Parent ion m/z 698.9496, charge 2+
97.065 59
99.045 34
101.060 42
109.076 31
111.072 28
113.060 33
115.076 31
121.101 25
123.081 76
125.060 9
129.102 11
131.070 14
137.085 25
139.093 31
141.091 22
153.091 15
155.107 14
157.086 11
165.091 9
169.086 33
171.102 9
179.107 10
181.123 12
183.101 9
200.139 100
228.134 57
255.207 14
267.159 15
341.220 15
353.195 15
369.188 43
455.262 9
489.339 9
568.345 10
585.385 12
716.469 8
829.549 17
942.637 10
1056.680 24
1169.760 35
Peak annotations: 129.10 y1-18, 200.14 a2, 228.13 b2, 341.22 b3, 455.26 b4, 489.34 y4, 568.35 b5, 585.39 y10^2+, 716.47 y6, 829.55 y7, 942.64 y8, 1056.68 y9, 1169.76 y10
Possible sequences:
1) [+57.0215]-GILNLLQVTIKK: tentative
Precursor neutral mass: 1395.885 Da

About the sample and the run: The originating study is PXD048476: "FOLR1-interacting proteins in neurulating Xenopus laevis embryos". Organism: Xenopus laevis. Digestion of the proteins employed trypsin. Acquired on Q Exactive.